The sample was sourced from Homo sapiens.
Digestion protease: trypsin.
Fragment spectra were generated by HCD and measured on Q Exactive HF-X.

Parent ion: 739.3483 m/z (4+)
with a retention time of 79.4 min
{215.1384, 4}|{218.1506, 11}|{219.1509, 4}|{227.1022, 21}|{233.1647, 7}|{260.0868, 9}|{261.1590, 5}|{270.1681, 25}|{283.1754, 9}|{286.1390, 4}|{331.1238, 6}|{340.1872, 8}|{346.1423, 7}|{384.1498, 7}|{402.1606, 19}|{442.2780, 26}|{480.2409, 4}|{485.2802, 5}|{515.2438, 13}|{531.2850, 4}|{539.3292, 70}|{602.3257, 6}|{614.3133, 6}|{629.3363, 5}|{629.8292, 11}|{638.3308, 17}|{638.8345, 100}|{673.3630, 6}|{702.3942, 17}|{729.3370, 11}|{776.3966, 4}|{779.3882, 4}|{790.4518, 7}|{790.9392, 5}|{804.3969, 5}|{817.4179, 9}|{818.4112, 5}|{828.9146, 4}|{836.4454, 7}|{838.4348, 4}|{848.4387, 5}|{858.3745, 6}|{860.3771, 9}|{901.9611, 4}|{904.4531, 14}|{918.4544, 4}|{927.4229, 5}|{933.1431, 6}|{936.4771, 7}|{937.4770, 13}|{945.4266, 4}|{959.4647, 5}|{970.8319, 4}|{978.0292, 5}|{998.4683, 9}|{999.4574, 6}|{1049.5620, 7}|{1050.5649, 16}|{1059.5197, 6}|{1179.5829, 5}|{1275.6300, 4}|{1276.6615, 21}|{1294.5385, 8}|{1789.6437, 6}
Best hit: SGDAAIVDMVPGKPM[Oxidation]CVESFSDYPPLGR 90%
Modified residues: oxidation on M15; Molecular formula: C128H200N32O42S3; Calculated monoisotopic mass: 2953.3660 Da; Mass error: -0.6 ppm; Explained intensity: 39%; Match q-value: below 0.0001; Measured neutral mass: 2953.364 Da; Residues whose order the peaks leave open: S1-D3, P11-F20, P25-R28
Peaks accounted for: 442.2780 (y4) | 539.3292 (y5) | 270.1681 (y5^2) | 702.3942 (y6) | 817.4179 (y7) | 904.4531 (y8) | 998.4683 (y18^2) | 260.0868 (b3) | 331.1238 (b4) | 402.1606 (b5) | 515.2438 (b6) | 614.3133 (b7) | 729.3370 (b8) | 860.3771 (b9) | 384.1498 (b5-H2O) | 283.1754 (int(PGK)) | 346.1423 (int(VDM))